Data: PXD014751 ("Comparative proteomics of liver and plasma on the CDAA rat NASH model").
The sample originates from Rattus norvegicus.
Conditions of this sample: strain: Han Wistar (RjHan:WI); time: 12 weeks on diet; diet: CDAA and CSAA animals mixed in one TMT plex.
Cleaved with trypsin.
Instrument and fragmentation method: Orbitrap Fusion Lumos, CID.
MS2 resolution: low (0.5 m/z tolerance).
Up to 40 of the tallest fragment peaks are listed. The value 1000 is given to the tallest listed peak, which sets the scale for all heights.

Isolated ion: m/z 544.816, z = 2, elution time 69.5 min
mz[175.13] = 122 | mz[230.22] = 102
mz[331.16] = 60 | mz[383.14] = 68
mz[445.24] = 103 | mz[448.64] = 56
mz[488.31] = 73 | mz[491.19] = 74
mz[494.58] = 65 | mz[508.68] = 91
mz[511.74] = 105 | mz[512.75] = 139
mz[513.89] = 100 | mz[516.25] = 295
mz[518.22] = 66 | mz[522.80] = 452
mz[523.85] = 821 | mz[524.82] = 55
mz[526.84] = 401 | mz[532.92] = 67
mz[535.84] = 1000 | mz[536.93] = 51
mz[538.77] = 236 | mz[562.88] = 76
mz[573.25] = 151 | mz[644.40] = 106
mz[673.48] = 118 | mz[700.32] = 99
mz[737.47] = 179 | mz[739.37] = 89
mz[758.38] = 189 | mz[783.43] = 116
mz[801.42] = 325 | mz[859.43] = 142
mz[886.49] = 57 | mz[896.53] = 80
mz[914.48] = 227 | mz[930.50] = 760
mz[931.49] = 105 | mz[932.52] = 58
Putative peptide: [TMT6plex]-TNAPSTIR
ID confidence: 99%
Modified residues: a TMT 6/10/11-plex tag on the N-terminus
Theoretical neutral mass: 1087.6189 Da
Intensity explained: 40%
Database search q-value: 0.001
Peptide ends: one end was not made by the enzyme
Order not fixed by the main ion series: P4-S5
Fragment assignments: 175.13 y1 +R, 573.25 y5, 644.40 y6 +A, 758.38 y7 +N, 331.16 b1 +[TMT6plex]-T, 445.24 b2 +N, 516.25 b3 +A, 700.32 b5 +PS, 801.42 b6 +T, 914.48 b7 +I, 783.43 b6-H2O, 896.53 b7-H2O, 488.31 a3, 886.49 a7, 535.84 precursor-H2O^2